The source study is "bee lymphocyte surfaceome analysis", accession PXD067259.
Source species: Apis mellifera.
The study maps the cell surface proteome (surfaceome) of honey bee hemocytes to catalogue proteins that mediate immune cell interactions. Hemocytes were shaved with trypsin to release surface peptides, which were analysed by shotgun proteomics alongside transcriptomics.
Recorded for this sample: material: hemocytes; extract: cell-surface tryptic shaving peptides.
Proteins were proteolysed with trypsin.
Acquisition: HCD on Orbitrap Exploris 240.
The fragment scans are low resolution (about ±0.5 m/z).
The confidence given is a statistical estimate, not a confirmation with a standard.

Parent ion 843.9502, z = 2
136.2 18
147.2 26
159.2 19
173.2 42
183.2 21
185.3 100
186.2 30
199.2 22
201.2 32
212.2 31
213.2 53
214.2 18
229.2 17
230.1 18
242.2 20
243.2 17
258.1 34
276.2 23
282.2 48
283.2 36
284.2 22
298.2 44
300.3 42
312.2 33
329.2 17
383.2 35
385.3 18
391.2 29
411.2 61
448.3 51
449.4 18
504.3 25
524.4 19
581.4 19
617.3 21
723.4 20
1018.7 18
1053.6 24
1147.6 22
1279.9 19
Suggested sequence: VLSLQESANQLLDEK
How sure: near certain, 99%
Formula: C72H123N19O27; Calculated mass: 1685.8836 Da; Mass error: +1.3 ppm; Bond coverage: 7 of 14; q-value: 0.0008; Protein: Uncharacterized protein LOC551356 isoform X1 (LOC551356, A0A7M7MXR6); Location: 16808-16822; Taxon: Apis mellifera; Measured neutral mass: 1685.886 Da
Explained peaks:
ion	m/z
y(1)	147.2
y(2)	276.2
y(3)	391.2
y(4)	504.3
y(5)	617.3
b(2)	213.2
b(3)	300.3
y(2)-H2O	258.1
b(3)-H2O	282.2
b(5)-NH3	524.4
b(10)-NH3	1053.6
a(2)	185.3
a(4)	385.3